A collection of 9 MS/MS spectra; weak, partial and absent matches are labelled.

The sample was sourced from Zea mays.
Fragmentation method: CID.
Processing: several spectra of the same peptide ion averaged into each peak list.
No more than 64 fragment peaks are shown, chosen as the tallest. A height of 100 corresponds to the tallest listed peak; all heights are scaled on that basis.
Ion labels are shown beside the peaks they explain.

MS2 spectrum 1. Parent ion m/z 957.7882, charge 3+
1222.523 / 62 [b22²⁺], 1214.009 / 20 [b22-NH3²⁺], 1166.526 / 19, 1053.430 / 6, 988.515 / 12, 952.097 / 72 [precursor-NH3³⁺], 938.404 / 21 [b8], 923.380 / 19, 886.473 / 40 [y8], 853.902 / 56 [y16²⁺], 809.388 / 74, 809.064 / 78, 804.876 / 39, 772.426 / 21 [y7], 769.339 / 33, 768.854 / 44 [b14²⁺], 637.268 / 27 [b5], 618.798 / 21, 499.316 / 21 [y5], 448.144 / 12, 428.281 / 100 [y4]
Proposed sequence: EDKYTSDVNIVSNASC[+57.0215]TTNC[+57.0215]LAPLAK (90%)

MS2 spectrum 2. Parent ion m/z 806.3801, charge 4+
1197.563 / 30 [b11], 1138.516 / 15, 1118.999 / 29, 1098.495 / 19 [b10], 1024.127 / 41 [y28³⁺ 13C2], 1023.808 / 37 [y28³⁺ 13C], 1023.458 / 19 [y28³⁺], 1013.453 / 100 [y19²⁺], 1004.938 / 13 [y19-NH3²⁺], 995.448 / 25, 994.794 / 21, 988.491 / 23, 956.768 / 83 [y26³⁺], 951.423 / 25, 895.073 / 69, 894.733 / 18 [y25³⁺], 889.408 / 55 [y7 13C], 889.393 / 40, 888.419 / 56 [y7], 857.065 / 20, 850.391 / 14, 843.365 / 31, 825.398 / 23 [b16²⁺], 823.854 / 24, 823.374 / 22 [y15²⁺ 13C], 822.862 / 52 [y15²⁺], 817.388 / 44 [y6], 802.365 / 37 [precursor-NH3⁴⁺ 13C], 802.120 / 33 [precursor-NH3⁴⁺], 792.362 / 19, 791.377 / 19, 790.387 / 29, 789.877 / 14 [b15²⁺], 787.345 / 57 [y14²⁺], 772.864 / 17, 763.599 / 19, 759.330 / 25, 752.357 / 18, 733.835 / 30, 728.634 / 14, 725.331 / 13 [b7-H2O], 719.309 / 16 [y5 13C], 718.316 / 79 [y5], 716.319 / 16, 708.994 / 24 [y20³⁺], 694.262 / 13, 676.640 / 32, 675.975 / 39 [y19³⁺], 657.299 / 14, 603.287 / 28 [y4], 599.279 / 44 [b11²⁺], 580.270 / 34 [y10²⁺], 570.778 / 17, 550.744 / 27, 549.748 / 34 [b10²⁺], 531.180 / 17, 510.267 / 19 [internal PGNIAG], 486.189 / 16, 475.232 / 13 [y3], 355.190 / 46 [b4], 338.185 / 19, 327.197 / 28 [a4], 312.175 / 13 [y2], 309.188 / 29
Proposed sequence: GPSIWDSFAHVPGNIAGNQN[+0.9840]GDVAVDQYHR (55%); GPSIWDSFAHVPGNIAGN[+0.9840]QNGDVAVDQYHR (25%); GPSIWDSFAHVPGNIAGNQ[+0.9840]NGDVAVDQYHR (10%)
Positional isomers that this scan does not fully resolve.

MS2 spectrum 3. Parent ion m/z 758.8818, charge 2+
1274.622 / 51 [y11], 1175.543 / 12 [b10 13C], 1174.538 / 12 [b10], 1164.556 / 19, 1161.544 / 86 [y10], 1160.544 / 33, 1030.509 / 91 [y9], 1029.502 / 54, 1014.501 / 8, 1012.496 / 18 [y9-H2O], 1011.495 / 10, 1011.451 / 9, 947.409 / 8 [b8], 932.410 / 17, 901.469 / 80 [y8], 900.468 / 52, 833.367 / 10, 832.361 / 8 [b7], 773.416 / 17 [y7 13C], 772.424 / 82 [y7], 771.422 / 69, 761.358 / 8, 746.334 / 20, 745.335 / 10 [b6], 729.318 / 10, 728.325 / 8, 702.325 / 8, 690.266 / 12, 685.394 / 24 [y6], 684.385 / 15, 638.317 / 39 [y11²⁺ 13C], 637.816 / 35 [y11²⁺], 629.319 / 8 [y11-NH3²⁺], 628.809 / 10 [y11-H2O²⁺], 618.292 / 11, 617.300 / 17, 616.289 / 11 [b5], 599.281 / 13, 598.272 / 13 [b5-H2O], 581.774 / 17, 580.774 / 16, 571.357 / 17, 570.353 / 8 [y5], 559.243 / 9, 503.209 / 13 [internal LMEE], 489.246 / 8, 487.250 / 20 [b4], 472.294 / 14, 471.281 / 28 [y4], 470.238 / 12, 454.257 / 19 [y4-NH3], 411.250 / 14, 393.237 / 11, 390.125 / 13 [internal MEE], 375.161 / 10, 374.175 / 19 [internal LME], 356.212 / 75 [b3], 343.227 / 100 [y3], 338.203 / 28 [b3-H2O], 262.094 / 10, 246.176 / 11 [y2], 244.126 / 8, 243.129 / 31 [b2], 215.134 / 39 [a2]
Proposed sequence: EILMEESN[+0.9840]VQPVK (98%)

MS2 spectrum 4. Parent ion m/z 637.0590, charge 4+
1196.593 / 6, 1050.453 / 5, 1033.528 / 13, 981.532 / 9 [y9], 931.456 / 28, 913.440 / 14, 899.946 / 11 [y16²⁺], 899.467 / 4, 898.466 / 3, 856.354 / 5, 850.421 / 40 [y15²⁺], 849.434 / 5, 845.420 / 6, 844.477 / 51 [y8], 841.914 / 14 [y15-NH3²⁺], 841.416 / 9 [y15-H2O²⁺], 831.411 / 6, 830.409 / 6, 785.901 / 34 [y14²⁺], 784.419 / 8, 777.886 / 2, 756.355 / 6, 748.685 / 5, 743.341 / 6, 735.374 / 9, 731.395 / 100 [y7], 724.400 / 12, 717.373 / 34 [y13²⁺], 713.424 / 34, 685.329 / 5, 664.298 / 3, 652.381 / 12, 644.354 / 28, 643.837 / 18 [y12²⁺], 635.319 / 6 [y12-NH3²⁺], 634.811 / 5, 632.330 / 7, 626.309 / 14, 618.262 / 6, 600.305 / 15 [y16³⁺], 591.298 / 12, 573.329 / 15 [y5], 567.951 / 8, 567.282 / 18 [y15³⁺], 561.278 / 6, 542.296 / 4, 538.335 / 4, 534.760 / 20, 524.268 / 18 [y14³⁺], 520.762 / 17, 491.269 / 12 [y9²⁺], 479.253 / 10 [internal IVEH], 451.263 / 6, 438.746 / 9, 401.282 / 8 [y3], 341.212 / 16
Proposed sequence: GTQ[+0.9840]C[+57.0215]AN[+0.9840]IVEHFGFTHLSAGDLLR (99%)

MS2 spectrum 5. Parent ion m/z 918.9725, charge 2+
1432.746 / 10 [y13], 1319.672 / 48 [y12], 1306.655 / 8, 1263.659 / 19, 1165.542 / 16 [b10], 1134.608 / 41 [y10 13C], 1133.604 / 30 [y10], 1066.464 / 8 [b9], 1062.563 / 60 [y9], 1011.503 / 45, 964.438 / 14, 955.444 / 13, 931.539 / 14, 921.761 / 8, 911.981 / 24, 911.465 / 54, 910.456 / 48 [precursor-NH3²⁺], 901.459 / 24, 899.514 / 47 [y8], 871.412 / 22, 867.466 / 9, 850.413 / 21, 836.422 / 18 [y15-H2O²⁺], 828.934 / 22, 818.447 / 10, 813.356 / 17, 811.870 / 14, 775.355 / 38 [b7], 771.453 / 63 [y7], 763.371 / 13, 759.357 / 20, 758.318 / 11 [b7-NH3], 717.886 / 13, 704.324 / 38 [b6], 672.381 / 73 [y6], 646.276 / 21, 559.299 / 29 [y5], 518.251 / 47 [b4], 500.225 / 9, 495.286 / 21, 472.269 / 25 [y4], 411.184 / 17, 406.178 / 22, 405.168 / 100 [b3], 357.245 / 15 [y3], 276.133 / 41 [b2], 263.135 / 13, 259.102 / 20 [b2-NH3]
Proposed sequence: FQELGEAYQVLSDPLK (99%)

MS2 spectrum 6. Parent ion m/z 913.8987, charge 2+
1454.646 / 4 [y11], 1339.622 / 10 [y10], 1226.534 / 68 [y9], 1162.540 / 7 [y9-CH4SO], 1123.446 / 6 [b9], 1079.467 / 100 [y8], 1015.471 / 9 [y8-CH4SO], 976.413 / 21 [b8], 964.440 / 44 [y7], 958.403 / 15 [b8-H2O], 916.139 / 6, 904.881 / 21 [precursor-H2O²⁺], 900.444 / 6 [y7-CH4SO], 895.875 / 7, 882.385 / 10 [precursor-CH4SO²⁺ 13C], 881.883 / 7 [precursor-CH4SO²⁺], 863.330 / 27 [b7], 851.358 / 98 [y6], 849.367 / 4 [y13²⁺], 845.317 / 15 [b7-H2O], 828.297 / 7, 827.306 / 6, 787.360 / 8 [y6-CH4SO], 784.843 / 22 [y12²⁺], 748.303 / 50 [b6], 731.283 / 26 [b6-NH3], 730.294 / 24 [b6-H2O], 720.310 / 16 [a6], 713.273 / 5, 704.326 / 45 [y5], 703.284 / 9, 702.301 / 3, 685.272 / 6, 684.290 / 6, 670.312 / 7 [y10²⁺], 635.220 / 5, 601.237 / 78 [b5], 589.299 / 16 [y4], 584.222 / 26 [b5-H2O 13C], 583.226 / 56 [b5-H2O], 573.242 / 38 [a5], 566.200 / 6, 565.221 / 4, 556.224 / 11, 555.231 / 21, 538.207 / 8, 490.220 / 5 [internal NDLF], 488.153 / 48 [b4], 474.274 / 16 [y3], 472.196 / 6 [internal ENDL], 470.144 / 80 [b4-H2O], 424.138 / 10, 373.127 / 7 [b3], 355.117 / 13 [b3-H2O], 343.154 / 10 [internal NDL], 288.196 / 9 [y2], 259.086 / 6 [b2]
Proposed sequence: EENDLFDIM[+15.9949]DDWLR (99%)

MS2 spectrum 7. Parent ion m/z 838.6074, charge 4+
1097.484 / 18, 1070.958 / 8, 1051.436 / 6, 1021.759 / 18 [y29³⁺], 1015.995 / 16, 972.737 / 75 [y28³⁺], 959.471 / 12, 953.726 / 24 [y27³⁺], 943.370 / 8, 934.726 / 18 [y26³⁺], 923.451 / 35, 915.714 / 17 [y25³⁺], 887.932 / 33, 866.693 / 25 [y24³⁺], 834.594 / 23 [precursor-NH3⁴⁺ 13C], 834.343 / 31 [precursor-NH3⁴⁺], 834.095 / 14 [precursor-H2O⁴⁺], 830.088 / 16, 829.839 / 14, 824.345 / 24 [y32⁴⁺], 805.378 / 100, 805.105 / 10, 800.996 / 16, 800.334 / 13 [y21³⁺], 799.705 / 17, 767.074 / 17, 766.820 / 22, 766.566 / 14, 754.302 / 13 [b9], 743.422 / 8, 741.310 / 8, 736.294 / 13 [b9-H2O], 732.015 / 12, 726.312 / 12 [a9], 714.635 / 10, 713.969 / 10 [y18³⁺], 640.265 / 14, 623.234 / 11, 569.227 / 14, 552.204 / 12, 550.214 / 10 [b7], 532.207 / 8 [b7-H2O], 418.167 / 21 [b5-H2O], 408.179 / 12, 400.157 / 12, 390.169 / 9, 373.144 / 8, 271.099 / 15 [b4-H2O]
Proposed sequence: GGSSFGGGFGAAGSDVRPGDWYC[+57.0215]SC[+57.0215]GAHNFASR (90%)

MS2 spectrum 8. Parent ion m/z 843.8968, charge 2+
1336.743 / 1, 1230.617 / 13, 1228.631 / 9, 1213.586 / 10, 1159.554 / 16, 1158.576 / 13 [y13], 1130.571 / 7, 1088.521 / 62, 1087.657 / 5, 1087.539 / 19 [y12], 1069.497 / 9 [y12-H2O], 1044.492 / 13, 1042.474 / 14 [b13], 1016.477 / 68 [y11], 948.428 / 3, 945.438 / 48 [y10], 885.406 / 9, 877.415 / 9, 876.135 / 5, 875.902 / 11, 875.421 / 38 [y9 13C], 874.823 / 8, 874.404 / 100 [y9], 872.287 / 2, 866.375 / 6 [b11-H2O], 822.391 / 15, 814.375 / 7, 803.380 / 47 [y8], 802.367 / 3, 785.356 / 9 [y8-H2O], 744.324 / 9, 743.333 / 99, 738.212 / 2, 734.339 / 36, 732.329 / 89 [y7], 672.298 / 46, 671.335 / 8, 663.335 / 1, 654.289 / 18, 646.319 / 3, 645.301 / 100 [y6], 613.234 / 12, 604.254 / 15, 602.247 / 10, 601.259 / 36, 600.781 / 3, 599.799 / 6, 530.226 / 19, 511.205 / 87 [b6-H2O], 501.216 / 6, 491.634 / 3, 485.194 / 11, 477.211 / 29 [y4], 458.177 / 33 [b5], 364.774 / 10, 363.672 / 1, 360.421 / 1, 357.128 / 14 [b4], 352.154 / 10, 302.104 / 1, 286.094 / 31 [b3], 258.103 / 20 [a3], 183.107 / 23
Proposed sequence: [+42.0106]-GDAATAAAAAAASPAC[+57.0215]AAR (99%)

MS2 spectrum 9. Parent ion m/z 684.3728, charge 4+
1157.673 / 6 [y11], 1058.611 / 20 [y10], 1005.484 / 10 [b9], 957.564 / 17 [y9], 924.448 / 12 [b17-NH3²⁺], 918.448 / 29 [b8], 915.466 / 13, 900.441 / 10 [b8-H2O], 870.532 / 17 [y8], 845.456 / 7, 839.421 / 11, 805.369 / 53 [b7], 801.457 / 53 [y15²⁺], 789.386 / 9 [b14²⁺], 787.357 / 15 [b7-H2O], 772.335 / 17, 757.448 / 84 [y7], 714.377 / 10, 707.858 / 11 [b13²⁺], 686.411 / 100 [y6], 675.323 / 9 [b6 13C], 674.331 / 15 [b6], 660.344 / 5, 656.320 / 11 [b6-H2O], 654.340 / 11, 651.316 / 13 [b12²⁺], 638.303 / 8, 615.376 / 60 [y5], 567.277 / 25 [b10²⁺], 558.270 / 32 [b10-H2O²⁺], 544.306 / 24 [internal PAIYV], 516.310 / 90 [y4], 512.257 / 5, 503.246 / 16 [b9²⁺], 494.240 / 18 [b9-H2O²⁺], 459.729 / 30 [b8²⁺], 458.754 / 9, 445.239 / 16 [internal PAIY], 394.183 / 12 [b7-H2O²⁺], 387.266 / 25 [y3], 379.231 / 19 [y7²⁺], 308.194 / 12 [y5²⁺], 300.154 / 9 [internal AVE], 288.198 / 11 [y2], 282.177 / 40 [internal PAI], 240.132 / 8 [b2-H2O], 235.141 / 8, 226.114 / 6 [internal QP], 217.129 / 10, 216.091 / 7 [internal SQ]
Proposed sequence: EKLDSTMISQPAIYVTSLAAVEVLR (99%)